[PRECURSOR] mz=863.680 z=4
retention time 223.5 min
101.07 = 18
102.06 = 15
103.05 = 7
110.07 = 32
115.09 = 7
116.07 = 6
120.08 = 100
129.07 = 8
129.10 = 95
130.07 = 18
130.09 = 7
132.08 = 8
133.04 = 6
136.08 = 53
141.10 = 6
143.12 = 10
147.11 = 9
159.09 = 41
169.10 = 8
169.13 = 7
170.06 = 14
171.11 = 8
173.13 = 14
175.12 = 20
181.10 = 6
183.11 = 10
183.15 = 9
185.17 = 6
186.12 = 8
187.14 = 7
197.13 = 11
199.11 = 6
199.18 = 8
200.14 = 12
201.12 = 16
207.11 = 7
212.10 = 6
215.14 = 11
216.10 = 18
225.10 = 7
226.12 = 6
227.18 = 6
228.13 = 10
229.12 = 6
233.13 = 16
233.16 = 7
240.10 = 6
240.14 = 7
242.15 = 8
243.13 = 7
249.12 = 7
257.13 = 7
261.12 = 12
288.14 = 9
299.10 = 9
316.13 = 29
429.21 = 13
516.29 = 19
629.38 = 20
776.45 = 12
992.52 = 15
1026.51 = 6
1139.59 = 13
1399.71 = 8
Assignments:
ion	m/z
Imm-Q	101.07
Imm-E	102.06
Imm-H	110.07
Imm-F	120.08
Imm-Y	136.08
Imm-W	159.09
y1	175.12
LL-CO internal	199.18
QV-CO internal	200.14
EL-CO internal	215.14
LL internal	227.18
QV internal	228.13
PY-CO internal	233.13
LQ internal	242.15
EL internal	243.13
QQ internal	257.13
PY internal	261.12
a2	288.14
b2	316.13
b3	429.21
y4	516.29
y5	629.38
y6	776.45
y8	992.52
b17++	1026.51
y9	1139.59
y11	1399.71
Candidate sequences:
  WELLQQVDTSTRTHNLEPYFESFINNLR as its M+1 isotope 55%
  WELLQQVDTSTRTHN[Deamidated]LEPYFESFINNLR 15%
  WELLQ[Deamidated]QVDTSTRTHNLEPYFESFINNLR 10%
  WELLQQ[Deamidated]VDTSTRTHNLEPYFESFINNLR 10%
From protein: Keratin, type II cytoskeletal 1 (KRT1, P04264)
Protein positions: 212-239
Species: Homo sapiens

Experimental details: Biological source: Homo sapiens. Recorded for this sample: material: peripheral blood mononuclear cells; treatment: untreated control; extract: cytoplasmic proteins; method: LC-MS/MS, Q Exactive. The digest was prepared with trypsin. Fragmentation method: HCD.